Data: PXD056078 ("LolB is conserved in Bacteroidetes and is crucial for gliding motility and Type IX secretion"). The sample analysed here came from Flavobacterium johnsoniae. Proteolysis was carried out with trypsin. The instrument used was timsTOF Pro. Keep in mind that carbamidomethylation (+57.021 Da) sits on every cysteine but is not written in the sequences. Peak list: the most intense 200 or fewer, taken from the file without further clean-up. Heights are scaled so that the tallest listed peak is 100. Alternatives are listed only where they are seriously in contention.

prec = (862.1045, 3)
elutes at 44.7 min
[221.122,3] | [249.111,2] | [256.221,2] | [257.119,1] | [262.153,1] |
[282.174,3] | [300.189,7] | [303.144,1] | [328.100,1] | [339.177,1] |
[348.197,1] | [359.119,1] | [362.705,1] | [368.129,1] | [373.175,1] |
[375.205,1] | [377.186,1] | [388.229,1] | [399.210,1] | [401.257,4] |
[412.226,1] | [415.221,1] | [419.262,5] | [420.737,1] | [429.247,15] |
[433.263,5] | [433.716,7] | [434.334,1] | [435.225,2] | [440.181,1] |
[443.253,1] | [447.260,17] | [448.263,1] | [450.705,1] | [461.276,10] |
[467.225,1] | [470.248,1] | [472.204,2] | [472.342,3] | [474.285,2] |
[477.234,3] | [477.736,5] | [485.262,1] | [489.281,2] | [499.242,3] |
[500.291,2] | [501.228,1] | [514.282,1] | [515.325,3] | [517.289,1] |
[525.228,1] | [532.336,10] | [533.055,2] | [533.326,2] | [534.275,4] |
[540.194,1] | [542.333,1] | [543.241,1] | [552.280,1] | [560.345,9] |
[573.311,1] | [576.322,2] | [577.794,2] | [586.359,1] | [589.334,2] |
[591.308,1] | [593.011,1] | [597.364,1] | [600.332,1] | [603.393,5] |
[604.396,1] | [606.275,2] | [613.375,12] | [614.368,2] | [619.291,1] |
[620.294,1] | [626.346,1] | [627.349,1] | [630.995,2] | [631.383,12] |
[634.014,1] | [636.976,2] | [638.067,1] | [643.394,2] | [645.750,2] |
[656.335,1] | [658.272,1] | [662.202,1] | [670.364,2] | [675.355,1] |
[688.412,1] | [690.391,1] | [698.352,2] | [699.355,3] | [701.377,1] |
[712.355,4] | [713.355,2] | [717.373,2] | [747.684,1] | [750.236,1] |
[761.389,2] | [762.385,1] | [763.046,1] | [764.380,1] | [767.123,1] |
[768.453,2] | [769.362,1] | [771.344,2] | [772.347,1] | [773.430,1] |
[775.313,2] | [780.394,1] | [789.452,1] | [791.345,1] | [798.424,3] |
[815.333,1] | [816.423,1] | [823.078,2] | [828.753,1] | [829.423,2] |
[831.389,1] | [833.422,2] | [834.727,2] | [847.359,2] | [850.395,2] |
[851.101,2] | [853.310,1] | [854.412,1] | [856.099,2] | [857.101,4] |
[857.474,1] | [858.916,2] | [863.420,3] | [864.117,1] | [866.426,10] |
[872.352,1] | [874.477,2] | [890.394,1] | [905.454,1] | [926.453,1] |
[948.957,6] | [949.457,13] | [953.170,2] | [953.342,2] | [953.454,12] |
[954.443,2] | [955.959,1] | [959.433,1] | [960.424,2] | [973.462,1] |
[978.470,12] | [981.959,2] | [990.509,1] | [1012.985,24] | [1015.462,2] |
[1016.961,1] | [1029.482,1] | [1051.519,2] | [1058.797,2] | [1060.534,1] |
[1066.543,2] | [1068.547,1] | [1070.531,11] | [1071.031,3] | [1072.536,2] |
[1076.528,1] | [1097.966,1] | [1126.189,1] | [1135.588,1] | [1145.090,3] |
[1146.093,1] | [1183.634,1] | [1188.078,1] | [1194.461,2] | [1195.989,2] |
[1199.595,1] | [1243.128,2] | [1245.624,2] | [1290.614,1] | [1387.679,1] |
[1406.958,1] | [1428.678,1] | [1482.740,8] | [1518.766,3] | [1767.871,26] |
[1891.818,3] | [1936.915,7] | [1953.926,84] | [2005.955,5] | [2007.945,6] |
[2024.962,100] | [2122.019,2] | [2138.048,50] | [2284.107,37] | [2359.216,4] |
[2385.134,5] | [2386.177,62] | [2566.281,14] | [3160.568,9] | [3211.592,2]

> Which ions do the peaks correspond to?
262.153 y2 | 300.189 b3 | 359.119 GEGD internal | 373.175 GDIS internal | 399.210 y3 | 429.247 b4-H2O | 433.716 y8++ | 443.253 TDLL internal | 447.260 b4 | 448.263 b4 isotope | 461.276 VTFI internal | 470.248 y4 | 477.234 y9++ | 542.333 b5-H2O | 560.345 b5 | 613.375 b6-H2O | 631.383 b6 | 688.412 b7 | 698.352 y13++ | 712.355 y6 | 713.355 y6 isotope | 769.362 y7 | 798.424 y15++ | 856.099 p-H2O+++ | 866.426 y8 | 874.477 b9 | 948.957 y18++ | 953.454 y9 | 1012.985 y20++ | 1060.534 y21-H2O++ | 1066.543 y10 | 1243.128 y24++ | 1387.679 b14-H2O | 1482.740 y14 | 1518.766 b15 | 1767.871 y17 | 1936.915 y19-NH3 | 1953.926 y19 | 2007.945 y20-NH3 | 2024.962 y20 | 2138.048 y21 | 2386.177 y23

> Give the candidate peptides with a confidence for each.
{"VVTFIAGEGDISTDLLSPGNQAHSR": "almost certain, 99%"}